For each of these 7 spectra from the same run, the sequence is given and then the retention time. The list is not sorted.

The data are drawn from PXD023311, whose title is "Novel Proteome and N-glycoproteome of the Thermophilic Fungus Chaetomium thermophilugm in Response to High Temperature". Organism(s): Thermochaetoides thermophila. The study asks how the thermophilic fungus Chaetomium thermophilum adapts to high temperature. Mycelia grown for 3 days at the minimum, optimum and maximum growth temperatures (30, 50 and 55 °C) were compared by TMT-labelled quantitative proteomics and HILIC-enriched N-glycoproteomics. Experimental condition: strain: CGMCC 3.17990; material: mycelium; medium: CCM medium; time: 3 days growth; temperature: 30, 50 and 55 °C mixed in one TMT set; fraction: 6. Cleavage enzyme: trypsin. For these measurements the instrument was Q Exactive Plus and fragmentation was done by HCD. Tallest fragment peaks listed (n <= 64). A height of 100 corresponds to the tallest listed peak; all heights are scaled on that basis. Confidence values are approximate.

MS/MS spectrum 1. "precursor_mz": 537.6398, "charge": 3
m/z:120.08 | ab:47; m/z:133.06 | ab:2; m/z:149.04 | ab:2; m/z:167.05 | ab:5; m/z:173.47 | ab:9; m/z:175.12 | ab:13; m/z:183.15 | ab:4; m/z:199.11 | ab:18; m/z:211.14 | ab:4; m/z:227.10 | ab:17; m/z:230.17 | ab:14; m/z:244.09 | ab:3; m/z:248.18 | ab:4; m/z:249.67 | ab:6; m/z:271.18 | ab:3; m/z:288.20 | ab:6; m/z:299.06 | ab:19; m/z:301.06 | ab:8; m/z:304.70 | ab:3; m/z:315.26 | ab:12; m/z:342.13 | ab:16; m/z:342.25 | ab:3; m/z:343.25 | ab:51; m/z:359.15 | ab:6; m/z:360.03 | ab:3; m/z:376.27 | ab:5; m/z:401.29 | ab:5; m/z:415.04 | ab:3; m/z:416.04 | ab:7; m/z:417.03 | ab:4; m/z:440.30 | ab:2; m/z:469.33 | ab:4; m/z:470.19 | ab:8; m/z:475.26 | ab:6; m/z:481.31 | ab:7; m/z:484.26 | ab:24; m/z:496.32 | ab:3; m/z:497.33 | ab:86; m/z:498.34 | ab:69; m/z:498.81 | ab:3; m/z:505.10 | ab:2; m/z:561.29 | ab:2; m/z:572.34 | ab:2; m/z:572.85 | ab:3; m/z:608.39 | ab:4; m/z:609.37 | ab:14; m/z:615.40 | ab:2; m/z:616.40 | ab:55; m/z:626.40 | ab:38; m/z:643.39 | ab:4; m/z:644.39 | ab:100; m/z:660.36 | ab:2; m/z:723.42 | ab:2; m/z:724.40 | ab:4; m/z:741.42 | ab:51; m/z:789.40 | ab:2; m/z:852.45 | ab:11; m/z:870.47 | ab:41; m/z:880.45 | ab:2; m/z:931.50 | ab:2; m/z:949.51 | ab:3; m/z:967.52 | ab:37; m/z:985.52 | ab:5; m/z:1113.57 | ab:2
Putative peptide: (+229.16)-LPGFPEDQPIIR
Confidence in the match: 99%
Marked peaks: 120.08: F immonium, 175.12: y1, 183.15: PI-CO internal, 199.11: PE-CO internal, 211.14: PI internal, 227.10: PE internal, 230.17: tag ion, 244.09: DQ internal, 249.67: y4 2+, 271.18: y2-NH3, 288.20: y2, 315.26: a1, 342.13: PED internal, 343.25: b1, 401.29: y3, 440.30: b2, 469.33: a3, 470.19: PEDQ internal, 475.26: y8-H2O 2+, 481.31: y4-NH3, 484.26: y8 2+, 497.33: b3, 498.34: y4, 609.37: y5-NH3, 616.40: a4, 626.40: y5, 644.39: b4, 723.42: y6-H2O, 724.40: y6-NH3, 741.42: y6, 852.45: y7-H2O, 870.47: y7, 949.51: y8-H2O, 967.52: y8, 985.52: b7, 1113.57: b8
RT (min): 27.9

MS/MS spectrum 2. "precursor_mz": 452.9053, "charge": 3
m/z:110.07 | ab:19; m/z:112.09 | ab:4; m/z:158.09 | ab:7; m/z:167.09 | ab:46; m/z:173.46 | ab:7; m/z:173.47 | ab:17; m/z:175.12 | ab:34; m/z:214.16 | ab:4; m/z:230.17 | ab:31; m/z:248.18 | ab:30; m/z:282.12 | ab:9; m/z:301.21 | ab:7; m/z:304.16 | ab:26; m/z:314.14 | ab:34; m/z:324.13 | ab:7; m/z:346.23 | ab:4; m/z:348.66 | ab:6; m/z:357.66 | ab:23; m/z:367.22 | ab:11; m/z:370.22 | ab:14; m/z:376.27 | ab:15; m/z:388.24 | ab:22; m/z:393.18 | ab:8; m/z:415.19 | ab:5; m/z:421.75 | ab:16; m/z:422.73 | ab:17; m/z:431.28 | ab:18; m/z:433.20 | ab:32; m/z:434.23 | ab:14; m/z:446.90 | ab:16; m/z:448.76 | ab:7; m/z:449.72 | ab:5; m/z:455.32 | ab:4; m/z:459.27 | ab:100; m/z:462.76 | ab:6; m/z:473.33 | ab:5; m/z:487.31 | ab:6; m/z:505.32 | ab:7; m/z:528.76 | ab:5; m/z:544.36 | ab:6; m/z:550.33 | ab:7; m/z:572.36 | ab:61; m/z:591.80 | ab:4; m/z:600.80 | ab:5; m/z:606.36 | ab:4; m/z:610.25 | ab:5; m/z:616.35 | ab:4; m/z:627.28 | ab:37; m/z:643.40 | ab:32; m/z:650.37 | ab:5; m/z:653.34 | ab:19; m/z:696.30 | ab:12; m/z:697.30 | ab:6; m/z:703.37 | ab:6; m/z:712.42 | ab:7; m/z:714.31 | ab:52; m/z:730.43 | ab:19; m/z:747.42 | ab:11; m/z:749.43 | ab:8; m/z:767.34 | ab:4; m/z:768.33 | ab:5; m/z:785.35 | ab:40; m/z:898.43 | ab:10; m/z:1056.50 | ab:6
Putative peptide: (+229.16)-ASALASH(+57.02)EER
Confidence in the match: 90%
Marked peaks: 110.07: H immonium, 112.09: R-NH3 immonium, 158.09: y1-NH3, 175.12: y1, 230.17: tag ion, 282.12: SH(+57.02) internal, 301.21: b1, 304.16: y2, 314.14: y4 2+, 324.13: H(+57.02)E internal, 348.66: y5-H2O 2+, 357.66: y5 2+, 370.22: b2-H2O, 388.24: b2, 393.18: y6 2+, 415.19: y3-H2O, 431.28: a3, 433.20: y3, 446.90: parent-H2O 3+, 449.72: y7 2+, 459.27: b3, 462.76: b7 2+, 528.76: y9 2+, 544.36: a4, 572.36: b4, 591.80: b9 2+, 610.25: y4-NH3, 627.28: y4, 643.40: b5, 696.30: y5-H2O, 712.42: b6-H2O, 714.31: y5, 730.43: b6, 767.34: y6-H2O, 768.33: y6-NH3, 785.35: y6, 898.43: y7, 1056.50: y9
RT (min): 7.8

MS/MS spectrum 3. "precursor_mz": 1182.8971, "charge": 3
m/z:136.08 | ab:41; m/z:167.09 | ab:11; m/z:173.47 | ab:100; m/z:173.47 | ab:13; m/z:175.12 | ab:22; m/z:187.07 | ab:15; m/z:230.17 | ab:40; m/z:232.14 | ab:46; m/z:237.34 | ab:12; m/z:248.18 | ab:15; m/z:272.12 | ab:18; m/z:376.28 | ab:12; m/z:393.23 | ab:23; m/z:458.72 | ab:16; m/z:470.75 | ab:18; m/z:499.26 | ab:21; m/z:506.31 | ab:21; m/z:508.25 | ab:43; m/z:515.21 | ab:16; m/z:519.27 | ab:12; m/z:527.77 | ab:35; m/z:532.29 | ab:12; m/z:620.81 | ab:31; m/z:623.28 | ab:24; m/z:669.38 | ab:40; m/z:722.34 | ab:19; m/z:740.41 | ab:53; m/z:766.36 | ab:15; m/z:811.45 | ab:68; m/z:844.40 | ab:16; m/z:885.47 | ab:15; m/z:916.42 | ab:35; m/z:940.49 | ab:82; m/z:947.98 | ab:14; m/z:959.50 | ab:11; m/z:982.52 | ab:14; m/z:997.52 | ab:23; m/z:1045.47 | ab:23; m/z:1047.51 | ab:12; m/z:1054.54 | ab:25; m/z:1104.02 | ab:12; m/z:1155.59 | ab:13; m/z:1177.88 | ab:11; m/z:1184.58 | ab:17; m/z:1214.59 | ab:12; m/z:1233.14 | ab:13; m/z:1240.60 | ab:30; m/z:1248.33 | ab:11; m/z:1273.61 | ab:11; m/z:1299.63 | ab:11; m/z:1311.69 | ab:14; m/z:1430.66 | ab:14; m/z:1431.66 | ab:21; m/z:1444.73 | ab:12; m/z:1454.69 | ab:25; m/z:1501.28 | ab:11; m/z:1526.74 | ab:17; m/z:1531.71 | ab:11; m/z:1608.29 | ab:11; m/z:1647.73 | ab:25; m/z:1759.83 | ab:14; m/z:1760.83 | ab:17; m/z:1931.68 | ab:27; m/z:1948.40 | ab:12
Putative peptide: (+229.16)-YLYAAEGGEGVDAYVIDTGTNIEH(+57.02)VDFEGR
Confidence in the match: 90%
Marked peaks: 136.08: Y immonium, 175.12: y1, 187.07: EG internal, 230.17: tag ion, 232.14: y2, 272.12: AAE internal, 393.23: b1, 458.72: y7 2+, 506.31: b2, 508.25: y4, 623.28: y5, 669.38: b3, 722.34: y6, 740.41: b4, 766.36: y13 2+, 811.45: b5, 916.42: y7, 940.49: b6, 997.52: b7, 1045.47: y8, 1054.54: b8, 1240.60: b10, 1430.66: y12, 1431.66: y12 isotope, 1454.69: b12, 1531.71: y13, 1759.83: y15, 1760.83: y15 isotope
RT (min): 32.0

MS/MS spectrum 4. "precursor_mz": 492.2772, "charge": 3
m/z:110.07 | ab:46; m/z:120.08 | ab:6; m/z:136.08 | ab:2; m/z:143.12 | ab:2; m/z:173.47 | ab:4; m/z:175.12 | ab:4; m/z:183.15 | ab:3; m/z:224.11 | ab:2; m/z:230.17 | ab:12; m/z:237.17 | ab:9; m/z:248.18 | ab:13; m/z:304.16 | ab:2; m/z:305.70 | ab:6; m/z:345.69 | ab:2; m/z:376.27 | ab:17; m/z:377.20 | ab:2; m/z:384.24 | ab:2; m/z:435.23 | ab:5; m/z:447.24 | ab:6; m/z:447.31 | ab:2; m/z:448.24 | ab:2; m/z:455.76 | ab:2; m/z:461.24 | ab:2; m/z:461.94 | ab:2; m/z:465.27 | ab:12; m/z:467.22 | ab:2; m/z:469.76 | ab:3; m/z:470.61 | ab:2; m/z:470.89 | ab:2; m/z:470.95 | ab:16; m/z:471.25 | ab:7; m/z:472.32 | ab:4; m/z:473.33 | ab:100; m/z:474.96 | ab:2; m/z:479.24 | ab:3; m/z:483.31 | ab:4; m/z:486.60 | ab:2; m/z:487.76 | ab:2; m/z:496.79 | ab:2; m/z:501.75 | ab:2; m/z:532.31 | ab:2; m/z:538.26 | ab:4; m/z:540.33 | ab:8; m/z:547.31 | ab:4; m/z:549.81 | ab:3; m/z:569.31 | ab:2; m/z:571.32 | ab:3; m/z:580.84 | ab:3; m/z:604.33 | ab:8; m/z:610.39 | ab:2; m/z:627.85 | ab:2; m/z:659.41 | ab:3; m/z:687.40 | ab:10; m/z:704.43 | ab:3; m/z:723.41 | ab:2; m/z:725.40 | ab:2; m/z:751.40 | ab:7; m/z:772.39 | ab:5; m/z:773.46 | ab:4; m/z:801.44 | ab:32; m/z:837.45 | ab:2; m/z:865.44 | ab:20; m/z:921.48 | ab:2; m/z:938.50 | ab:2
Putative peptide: (+229.16)-M(+15.99)AVGFNHPK(+229.16)
Confidence in the match: 99%
Marked peaks: 110.07: H immonium, 120.08: F immonium, 230.17: tag ion, 237.17: y2 2+, 305.70: y3 2+, 376.27: y1, 377.20: b1, 384.24: b2-CH4SO, 448.24: b2, 470.95: parent-CH4SO 3+, 473.33: y2, 483.31: b3-CH4SO, 486.60: parent-NH3 3+, 501.75: b7 2+, 540.33: b4-CH4SO, 547.31: b3, 549.81: y8 2+, 604.33: b4, 610.39: y3, 687.40: b5-CH4SO, 723.41: a5, 751.40: b5, 801.44: b6-CH4SO, 837.45: a6, 865.44: b6, 938.50: b7-CH4SO
RT (min): 11.8

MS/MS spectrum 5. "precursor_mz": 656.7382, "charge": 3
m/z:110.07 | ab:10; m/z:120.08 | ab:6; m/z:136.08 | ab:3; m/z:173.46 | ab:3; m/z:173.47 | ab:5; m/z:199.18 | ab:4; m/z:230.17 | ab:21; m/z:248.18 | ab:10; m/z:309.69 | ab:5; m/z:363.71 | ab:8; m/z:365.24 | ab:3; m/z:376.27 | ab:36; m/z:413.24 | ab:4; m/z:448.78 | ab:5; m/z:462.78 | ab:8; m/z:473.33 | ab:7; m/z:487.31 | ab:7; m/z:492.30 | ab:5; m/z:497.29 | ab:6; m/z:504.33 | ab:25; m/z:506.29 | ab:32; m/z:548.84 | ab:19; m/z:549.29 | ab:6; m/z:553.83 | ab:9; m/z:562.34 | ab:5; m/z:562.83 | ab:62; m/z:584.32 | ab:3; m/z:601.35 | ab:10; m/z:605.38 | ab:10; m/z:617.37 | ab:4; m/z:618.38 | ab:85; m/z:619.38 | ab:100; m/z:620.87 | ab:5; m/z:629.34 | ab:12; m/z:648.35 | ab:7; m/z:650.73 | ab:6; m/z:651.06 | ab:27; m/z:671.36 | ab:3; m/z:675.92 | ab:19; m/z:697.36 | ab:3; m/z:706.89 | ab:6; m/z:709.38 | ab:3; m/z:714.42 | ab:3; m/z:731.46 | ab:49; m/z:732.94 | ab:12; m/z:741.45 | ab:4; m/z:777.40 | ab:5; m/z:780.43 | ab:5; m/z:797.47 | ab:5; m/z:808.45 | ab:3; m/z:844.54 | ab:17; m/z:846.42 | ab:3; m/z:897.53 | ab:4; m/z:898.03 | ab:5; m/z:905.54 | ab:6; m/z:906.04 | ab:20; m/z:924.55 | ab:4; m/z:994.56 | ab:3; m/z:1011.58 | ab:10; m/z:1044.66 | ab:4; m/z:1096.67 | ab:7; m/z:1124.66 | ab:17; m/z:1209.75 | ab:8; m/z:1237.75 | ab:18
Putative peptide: (+229.16)-NRPEVVSLLINQK(+229.16)
Confidence in the match: 99%
Marked peaks: 230.17: tag ion, 309.69: y3 2+, 363.71: b4 2+, 376.27: y1, 413.24: b5 2+, 462.78: b6 2+, 487.31: y2-NH3, 497.29: b7-H2O 2+, 504.33: y2, 506.29: b7 2+, 553.83: b8-H2O 2+, 562.83: b8 2+, 601.35: y3-NH3, 618.38: y3, 619.38: b9 2+, 650.73: parent-H2O 3+, 651.06: parent-NH3 3+, 675.92: b10 2+, 709.38: b4-NH3, 731.46: y4, 732.94: b11 2+, 808.45: b5-NH3, 844.54: y5, 924.55: b6, 1011.58: b7, 1044.66: y7, 1096.67: a8, 1124.66: b8, 1209.75: a9, 1237.75: b9
RT (min): 24.6

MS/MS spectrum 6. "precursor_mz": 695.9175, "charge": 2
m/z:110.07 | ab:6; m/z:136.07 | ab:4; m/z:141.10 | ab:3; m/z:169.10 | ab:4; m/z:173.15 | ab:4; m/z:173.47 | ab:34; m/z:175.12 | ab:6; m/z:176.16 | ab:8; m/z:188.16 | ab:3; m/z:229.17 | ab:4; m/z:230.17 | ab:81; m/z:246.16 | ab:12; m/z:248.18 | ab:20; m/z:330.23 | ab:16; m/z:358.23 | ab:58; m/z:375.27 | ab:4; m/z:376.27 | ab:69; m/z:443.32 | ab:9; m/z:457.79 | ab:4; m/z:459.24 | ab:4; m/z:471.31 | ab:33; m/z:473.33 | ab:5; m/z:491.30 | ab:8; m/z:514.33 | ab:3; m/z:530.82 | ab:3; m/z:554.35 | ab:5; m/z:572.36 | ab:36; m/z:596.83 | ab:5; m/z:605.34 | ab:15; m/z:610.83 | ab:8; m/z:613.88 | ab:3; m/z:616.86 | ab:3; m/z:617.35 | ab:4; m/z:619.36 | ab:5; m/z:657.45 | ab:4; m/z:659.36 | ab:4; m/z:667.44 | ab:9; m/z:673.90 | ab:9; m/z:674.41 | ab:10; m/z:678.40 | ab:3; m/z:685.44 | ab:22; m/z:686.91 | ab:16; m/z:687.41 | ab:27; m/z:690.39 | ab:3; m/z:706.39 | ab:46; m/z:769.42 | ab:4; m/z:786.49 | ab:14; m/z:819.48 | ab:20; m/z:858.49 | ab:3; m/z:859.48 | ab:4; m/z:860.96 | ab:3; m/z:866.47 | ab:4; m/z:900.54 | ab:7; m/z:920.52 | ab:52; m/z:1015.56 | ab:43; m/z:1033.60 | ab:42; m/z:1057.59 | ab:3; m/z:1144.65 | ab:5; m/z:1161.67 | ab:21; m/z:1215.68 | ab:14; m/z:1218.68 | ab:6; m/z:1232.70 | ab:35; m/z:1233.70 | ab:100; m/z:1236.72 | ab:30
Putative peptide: (+229.16)-QITITNDK(+229.16)
Confidence in the match: 99%
Marked peaks: 230.17: tag ion, 330.23: a1, 358.23: b1, 376.27: y1, 443.32: a2, 471.31: b2, 491.30: y2, 554.35: b3-H2O, 572.36: b3, 605.34: y3, 657.45: a4, 667.44: b4-H2O, 685.44: b4, 686.91: parent-H2O 2+, 687.41: parent-NH3 2+, 706.39: y4, 786.49: b5, 819.48: y5, 900.54: b6, 920.52: y6, 1015.56: b7, 1033.60: y7
RT (min): 16.4

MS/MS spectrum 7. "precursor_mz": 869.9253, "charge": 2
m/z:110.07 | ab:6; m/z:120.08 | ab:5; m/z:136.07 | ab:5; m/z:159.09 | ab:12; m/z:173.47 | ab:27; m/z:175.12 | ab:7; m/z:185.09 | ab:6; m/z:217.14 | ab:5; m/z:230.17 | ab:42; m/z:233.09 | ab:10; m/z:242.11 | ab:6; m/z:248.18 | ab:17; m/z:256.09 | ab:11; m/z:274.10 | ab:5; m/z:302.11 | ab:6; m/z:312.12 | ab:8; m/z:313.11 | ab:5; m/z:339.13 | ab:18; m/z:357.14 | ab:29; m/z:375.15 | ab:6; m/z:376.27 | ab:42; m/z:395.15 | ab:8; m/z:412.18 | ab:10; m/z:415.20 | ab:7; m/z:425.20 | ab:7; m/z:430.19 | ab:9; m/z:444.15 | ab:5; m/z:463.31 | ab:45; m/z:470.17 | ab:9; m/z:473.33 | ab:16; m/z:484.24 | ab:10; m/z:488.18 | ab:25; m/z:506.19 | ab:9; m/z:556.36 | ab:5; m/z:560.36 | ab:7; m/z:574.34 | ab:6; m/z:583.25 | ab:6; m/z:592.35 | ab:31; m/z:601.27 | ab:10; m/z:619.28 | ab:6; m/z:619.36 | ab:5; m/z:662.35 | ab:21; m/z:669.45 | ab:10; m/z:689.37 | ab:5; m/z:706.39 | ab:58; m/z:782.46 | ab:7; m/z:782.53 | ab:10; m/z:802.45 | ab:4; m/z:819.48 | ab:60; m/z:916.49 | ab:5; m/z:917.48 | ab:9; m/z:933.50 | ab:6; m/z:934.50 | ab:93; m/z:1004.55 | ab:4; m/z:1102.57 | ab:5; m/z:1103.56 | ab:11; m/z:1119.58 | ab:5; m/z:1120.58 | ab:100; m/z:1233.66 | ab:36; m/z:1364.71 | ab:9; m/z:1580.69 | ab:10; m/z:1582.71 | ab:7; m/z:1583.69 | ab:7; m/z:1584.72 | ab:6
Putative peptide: DGTTMLWDLNESK(+229.16)
Confidence in the match: 99%
Marked peaks: 159.09: W immonium, 230.17: tag ion, 233.09: TM internal, 256.09: b3-H2O, 274.10: b3, 302.11: WD internal, 357.14: b4-H2O, 375.15: b4, 376.27: y1, 415.20: LWD internal, 463.31: y2, 488.18: b5-H2O, 506.19: b5, 574.34: y3-H2O, 592.35: y3, 601.27: b6-H2O, 619.28: b6, 689.37: y4-NH3, 706.39: y4, 802.45: y5-NH3, 819.48: y5, 916.49: y6-H2O, 917.48: y6-NH3, 934.50: y6, 1102.57: y7-H2O, 1103.56: y7-NH3, 1120.58: y7, 1233.66: y8, 1364.71: y9
RT (min): 28.5